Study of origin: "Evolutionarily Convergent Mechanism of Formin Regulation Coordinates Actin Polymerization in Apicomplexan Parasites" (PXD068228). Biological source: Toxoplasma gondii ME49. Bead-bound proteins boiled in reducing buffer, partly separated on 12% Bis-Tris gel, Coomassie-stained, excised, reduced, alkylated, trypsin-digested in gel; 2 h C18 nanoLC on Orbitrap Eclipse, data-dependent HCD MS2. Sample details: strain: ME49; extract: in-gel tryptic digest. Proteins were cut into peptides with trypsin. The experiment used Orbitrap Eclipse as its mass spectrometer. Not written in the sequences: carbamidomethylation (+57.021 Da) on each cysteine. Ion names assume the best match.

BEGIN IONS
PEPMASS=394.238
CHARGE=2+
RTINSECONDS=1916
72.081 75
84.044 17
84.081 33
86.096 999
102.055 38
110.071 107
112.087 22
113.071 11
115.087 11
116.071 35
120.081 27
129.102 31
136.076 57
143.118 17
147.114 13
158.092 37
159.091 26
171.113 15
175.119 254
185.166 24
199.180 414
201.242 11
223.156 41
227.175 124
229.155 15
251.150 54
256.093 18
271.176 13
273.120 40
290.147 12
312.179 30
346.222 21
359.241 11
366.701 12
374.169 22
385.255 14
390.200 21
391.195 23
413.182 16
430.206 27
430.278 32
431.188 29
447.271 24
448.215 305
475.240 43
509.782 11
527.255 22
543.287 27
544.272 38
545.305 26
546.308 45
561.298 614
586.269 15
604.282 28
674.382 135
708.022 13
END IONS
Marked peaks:
- 175.119: y1
- 290.147: y2
- 391.195: y3
- 448.215: y4
- 561.298: y5
- 674.382: y6
- 227.175: b2
- 158.092: y1-NH3
- 273.120: y2-NH3
- 374.169: y3-NH3
- 430.206: y4-H2O
- 431.188: y4-NH3
- 543.287: y5-H2O
- 544.272: y5-NH3
- 199.180: a2
- 143.118: internal IG-CO
- 171.113: internal IG
- 86.096: immonium L/I
- 112.087: immonium R-NH3
Best candidate: LLIGTDR
Match probability: 0.99
Molecular formula: C34H62N10O11
Intensity explained: 75%
Protein's organism: Toxoplasma gondii
Neutral mass: 786.461 Da